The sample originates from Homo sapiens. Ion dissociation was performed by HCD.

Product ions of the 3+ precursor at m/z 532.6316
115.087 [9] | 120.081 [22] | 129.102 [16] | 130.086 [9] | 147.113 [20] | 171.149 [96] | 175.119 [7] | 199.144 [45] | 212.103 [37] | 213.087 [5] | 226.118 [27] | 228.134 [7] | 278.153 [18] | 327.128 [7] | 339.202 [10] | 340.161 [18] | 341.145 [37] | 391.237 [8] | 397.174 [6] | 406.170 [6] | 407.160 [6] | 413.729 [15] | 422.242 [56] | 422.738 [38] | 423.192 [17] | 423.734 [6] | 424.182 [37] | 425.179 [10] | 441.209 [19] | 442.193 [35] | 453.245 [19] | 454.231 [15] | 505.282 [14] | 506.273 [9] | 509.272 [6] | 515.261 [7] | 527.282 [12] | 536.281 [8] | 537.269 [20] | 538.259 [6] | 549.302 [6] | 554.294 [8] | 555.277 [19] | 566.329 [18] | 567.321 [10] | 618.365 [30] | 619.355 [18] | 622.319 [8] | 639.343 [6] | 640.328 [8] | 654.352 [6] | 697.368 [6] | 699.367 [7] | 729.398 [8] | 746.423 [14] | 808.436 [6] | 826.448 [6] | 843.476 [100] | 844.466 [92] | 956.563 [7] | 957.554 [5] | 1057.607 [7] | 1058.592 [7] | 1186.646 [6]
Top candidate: VVPNQ[+0.9840]TLPQLNIMK
Reliability: 60%
Also possible: VVPN[+0.9840]QTLPQLNIMK (prob. 40%)
These differ only in where the modification sits.
Source protein: Inositol polyphosphate 5-phosphatase OCRL (OCRL, Q01968); Position in protein: 400-413; Protein's organism: Homo sapiens; Observed mass: 1594.873 Da
Peak identities for the first candidate: 147.11 y1 | 278.15 y2 | 391.24 y3 | 505.28 y4 | 618.37 y5 | 746.42 y6 | 843.48 y7 | 422.24 y7++ | 956.56 y8 | 1057.61 y9 | 1186.65 y10 | 199.14 b2 | 640.33 b6 | 129.10 y1-H2O | 130.09 y1-NH3 | 729.40 y6-NH3 | 826.45 y7-NH3 | 413.73 y7-NH3++ | 622.32 b6-H2O | 171.15 a2 | 212.10 internal PN | 226.12 internal PQ | 228.13 internal LN | 339.20 internal LPQ | 341.15 internal PNQ[+0.9840] | 442.19 internal PNQ[+0.9840]T | 453.25 internal PQLN | 555.28 internal PNQ[+0.9840]TL | 566.33 internal PQLNI | 697.37 internal PQLNIM